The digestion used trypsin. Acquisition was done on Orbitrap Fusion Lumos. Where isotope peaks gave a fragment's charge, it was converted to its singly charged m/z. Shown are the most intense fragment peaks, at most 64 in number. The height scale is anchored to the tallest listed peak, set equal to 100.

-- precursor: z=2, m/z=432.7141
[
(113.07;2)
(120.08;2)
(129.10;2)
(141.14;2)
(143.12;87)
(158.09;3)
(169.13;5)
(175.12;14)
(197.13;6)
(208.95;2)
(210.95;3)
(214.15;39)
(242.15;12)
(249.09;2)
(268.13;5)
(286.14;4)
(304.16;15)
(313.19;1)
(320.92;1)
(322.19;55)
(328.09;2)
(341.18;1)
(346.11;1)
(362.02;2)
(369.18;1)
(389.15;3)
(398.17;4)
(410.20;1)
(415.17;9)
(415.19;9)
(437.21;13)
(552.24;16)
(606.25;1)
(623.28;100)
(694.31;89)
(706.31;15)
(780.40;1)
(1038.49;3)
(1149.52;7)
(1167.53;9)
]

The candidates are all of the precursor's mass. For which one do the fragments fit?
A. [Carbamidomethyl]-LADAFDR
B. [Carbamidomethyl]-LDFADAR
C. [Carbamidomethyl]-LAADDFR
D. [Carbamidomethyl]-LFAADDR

Best fit: C
Per candidate, the matched b and y ions number 5 for A, 3 for B, 8 for C and 2 for D.

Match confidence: fairly high, 85%
Peak identities: 175.12 -> y1 +R | 322.19 -> y2 +F | 437.21 -> y3 +D | 552.24 -> y4 +D | 623.28 -> y5 +A | 694.31 -> y6 +A | 242.15 -> b2 +[Carbamidomethyl]-LA | 313.19 -> b3 +A | 158.09 -> y1-17 | 606.25 -> y5-17 | 410.20 -> b4-18 | 143.12 -> a1 | 214.15 -> a2 | 120.08 -> immonium F